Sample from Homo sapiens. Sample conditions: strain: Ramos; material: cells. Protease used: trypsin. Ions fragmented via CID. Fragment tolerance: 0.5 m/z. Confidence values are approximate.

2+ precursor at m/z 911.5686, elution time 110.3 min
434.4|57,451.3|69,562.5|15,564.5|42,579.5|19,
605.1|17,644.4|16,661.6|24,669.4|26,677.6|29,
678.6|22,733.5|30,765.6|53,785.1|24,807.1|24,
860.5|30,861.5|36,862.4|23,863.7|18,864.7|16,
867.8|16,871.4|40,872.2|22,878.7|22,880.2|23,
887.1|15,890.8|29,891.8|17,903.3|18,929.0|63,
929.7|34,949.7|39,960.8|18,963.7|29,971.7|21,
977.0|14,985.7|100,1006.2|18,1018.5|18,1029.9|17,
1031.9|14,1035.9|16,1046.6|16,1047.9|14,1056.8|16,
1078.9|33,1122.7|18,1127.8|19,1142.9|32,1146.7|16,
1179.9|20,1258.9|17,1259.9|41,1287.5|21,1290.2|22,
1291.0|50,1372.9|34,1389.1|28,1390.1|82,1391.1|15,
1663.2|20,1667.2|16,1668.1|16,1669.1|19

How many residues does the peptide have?
The peptide has 11 residues.

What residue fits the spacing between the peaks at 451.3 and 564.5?
The residue matching the gap of 113.2 is leucine or isoleucine (L/I), residue mass 113.1.

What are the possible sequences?
(tmtpro)-EPITDVSVIIK(tmtpro)
Confidence: 0.99

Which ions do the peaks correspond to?
- 451.3: y1
- 564.5: y2
- 677.6: y3
- 863.7: y5
- 434.4: b1
- 644.4: b3
- 860.5: b5
- 1046.6: b7
- 1258.9: b9
- 1127.8: b8-H2O

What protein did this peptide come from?
C-myc promoter-binding protein (DENND4A, Q7Z401), residues 43 to 53.

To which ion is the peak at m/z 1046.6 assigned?
That's b7 at m/z 1046.6, in other words the first 7 residues (EPITDVS), charge 1+.

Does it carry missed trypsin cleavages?
Zero.